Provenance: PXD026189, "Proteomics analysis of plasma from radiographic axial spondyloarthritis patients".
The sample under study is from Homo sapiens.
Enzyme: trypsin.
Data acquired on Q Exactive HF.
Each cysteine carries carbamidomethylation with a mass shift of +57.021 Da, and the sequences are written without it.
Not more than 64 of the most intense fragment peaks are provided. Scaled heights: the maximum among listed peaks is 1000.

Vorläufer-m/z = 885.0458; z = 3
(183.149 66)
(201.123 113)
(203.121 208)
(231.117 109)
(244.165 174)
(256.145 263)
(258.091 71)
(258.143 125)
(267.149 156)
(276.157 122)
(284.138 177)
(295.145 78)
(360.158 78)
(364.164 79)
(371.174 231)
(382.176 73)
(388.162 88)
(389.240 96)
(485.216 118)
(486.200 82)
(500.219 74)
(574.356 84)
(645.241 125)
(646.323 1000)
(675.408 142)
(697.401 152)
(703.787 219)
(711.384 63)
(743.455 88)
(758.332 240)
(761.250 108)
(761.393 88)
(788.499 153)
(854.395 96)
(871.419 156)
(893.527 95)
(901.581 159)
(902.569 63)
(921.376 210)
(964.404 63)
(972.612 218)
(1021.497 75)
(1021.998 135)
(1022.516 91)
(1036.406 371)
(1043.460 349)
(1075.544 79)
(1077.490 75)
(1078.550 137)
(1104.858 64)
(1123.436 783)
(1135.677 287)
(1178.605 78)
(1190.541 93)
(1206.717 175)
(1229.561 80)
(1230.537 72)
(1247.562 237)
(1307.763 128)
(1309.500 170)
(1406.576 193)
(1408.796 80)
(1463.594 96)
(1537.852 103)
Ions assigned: 276.16: y2 +EK | 389.24: y3 +I | 646.32: y5 +PC | 921.38: y7 +CD | 1036.41: y8 +D | 1123.44: y9 +S | 1309.50: y10 +W | 1406.58: y11 +P | 703.79: y11²⁺ | 1463.59: y12 +G | 258.09: b2 +CP | 371.17: b3 +I | 485.22: b4 +N | 645.24: b5 +C | 758.33: b6 +L | 871.42: b7 +L | 1043.46: b9 +GD | 1190.54: b10 +F | 1247.56: b11 +G | 258.14: y2-H2O | 854.40: b7-NH3 | 1229.56: b11-H2O | 1230.54: b11-NH3 | 256.15: internal PW-CO | 284.14: internal PW | 388.16: internal INC | 486.20: internal PWSD | 500.22: internal PCIE | 711.38: internal PINCLL | 761.25: internal PWSDCD
Peptide call: CPINCLLGDFGPWSDCDPCIEK
Match confidence: 99%
Chemical formula: C113H169N29O37S4 | Calculated monoisotopic mass: 2652.1117 Da | Cleavages seen: 16 of 21 | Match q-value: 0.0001 | Protein: Complement component C6 (C6, P13671)
Probable co-eluting peptide: MVETTAYALLTSLNLK/2 at m/z 884.48, with 231.12: b2 | 360.16: b3 | 574.36: y5 | 675.41: y6 | 972.61: y9 | 1135.68: y10 | 1307.76: y12 | 1408.80: y13 | 1537.85: y14